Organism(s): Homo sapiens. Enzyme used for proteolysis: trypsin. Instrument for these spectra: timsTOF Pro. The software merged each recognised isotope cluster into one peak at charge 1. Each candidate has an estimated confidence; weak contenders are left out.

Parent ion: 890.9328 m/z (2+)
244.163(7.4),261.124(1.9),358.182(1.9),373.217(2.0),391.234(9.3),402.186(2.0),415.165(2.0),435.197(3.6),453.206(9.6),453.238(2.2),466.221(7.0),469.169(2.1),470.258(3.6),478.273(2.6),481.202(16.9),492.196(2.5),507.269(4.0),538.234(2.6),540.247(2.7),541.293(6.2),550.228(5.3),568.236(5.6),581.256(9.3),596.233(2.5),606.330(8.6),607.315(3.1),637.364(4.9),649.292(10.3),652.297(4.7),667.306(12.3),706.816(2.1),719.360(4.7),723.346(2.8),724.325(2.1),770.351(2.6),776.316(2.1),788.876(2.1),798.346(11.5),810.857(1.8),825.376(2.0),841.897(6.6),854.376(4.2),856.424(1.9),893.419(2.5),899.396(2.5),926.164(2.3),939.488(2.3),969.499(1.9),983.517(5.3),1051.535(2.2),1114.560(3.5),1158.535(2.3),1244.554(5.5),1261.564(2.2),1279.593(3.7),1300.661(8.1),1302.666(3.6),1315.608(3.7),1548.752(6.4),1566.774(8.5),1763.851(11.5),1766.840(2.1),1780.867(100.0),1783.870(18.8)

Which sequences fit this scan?
  VDEHSVMTYLSQFPK [high, 99%]

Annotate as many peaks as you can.
1780.867 is precursor; 481.202 is b4; 667.306 is b6; 798.346 is b7; 649.292 is b6-18; 453.206 is a4; 391.234 is y3; 606.330 is y5; 1566.774 is y13; 1300.661 is y11; 244.163 is y2; 1548.752 is y13-18; 568.236 is b5; 1244.554 is b11-18; 983.517 is y8; 550.228 is b5-18; 719.360 is y12^2; 1114.560 is y9; 607.315 is y10^2; 770.351 is a7; 899.396 is b8; 469.169 is internal DEHS

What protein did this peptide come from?
Filamin-A (FLNA, P21333), residues 252 to 266; it is shared, with other genes numbering 2.

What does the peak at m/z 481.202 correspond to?
m/z: 481.202 | Ion: b4 | Description: the first 4 residues (VDEH), charge 1+

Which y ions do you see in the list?
y2, y3, y5, y8, y9, y10, y11, y12 and y13.